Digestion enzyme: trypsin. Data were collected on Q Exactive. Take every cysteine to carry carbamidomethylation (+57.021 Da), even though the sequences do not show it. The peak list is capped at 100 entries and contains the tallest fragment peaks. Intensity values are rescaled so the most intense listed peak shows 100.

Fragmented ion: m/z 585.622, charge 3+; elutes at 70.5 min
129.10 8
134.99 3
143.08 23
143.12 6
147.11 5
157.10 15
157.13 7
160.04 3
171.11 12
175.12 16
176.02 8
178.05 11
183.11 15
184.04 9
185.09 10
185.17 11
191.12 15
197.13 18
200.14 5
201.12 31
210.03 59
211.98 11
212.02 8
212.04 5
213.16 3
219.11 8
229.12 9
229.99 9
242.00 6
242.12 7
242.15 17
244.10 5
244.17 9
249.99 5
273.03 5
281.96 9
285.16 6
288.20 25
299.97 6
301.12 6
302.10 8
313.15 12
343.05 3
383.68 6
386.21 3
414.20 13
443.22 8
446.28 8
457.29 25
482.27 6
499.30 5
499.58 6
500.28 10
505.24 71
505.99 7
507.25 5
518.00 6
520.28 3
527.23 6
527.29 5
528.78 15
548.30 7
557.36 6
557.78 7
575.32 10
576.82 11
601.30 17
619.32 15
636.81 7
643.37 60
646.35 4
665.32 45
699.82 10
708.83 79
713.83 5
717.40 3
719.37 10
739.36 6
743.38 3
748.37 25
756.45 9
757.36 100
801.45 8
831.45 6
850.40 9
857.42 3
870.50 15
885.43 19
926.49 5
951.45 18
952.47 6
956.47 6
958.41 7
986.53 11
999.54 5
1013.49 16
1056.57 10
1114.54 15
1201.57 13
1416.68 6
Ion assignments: {"175.12": "y1+", "288.20": "y2+", "548.30": "y4+", "619.32": "y5+", "748.37": "y6+", "885.43": "y7+", "443.22": "y7++", "956.47": "y8+", "1013.49": "y9+", "507.25": "y9++", "1114.54": "y10+", "557.78": "y10++", "1201.57": "y11+", "601.30": "y11++", "636.81": "y12++", "665.32": "y13++", "1416.68": "y14+", "708.83": "y14++", "757.36": "y15++", "505.24": "y15+++", "143.08": "b2+", "242.15": "b3+", "699.82": "y14-H2O++", "242.12": "internal-PSG", "313.15": "internal-PSGA"}
Rank 1: AAVPSGASTGAHEAMELR
Match confidence: 99%
PTMs: none; Elemental formula: C72H119N23O26S; Calculated monoisotopic mass: 1753.8417 Da; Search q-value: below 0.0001